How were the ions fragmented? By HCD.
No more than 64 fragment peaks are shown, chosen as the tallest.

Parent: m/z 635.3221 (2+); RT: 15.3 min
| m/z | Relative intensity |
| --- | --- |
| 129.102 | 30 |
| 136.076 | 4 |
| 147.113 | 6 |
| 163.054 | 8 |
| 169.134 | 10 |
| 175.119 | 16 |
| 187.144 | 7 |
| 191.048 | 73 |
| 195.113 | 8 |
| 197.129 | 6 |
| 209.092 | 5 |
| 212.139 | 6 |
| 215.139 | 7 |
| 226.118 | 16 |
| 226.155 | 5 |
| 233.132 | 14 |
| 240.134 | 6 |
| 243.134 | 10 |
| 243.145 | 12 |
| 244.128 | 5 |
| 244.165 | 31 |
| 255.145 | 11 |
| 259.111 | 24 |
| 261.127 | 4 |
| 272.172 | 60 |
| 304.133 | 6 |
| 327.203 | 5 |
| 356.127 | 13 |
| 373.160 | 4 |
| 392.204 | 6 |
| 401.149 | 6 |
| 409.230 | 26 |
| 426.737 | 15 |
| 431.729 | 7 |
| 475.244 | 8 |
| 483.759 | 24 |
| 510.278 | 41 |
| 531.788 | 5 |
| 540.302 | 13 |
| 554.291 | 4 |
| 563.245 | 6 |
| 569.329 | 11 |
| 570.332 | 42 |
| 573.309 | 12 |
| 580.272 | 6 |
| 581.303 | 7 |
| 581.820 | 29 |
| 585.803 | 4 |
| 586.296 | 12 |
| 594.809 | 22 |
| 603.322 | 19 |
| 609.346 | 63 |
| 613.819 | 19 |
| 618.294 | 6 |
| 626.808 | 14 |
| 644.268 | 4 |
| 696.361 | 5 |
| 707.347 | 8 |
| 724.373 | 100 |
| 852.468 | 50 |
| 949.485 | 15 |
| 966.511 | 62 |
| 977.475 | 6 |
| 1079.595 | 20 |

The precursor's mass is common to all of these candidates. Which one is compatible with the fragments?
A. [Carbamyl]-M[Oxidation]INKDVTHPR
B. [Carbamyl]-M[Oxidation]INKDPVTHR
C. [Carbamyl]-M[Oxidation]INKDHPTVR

Candidate A.

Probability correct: 0.99
Fragment assignments: y6 (724.37); b1 (191.05); y5 (609.35); y8 (966.51); y2 (272.17); y7 (852.47); y4 (510.28); y3 (409.23); y8^2+ (483.76); y9 (1079.60); parent-CH4SO^2+ (603.32); y1 (175.12); y7^2+ (426.74); y8-NH3 (949.49); parent-NH3^2+ (626.81); y9^2+ (540.30); int. NK (243.15); y2-NH3 (255.15); y6-NH3 (707.35); y8-NH3^2+ (475.24); a1 (163.05); b2 (304.13); b2-CH4SO (240.13); y3-NH3 (392.20); b3-NH3 (401.15); int. KD (244.13); y9-NH3^2+ (531.79); b5-NH3 (644.27)